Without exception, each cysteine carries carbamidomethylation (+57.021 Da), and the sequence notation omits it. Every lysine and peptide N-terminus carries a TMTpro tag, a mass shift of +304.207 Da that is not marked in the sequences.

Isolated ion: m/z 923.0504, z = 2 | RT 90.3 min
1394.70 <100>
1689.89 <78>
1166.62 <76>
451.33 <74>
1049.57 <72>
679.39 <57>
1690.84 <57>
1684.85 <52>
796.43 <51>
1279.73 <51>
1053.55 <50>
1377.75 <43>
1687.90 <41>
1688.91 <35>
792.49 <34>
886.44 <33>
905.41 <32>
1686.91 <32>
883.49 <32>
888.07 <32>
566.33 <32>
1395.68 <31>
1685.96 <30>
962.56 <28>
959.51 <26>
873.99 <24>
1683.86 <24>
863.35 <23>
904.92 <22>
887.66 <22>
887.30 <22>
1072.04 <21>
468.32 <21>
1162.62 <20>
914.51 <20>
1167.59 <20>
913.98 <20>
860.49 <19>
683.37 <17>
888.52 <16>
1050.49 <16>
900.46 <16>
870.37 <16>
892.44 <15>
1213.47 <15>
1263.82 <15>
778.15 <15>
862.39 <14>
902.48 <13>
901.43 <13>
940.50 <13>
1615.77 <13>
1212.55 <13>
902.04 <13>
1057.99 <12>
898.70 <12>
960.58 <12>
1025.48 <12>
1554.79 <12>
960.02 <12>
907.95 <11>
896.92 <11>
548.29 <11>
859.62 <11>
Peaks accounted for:
mz,ion
451.33,y(1) +K
566.33,y(2) +D
679.39,y(3) +L
792.49,y(4) +I
905.41,y(5) +L
962.56,y(6) +G
1049.57,y(7) +S
1162.62,y(8) +L
1263.82,y(9) +T
1377.75,y(10) +N
468.32,b(1) +Y
683.37,b(3) +NT
796.43,b(4) +L
883.49,b(5) +S
940.50,b(6) +G
1053.55,b(7) +L
1166.62,b(8) +I
1279.73,b(9) +L
1394.70,b(10) +D
548.29,y(2)-H2O
913.98,parent-H2O^2+
1050.49,y(7) iso1
1167.59,b(8) iso1
1395.68,b(10) iso1
Rank 1: YNTLSGLILDK
Match probability: 99%
Modified residues: only the fixed ones; Calculated mass: 1844.0904 Da; Mass error: -2.3 ppm; Intensity explained: 51%; Backbone bonds with an ion: 10 of 10; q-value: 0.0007; Protein match: Amine oxidase (KY5_6313, A0A291QHY4); Protein positions: 72-82; Organism: Streptomyces formicae; Specificity: one end was not made by the enzyme; Residues the ladder does not order: none

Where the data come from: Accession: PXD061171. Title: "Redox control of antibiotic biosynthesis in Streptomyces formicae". Sample species: Streptomyces formicae. Sample details: material: whole-cell biomass; medium: SFM agar; time: 5 days growth. enzyme=trypsin. The spectra come from Orbitrap Eclipse, and fragmentation was by CID. Fragment m/z values are accurate only to about 0.5.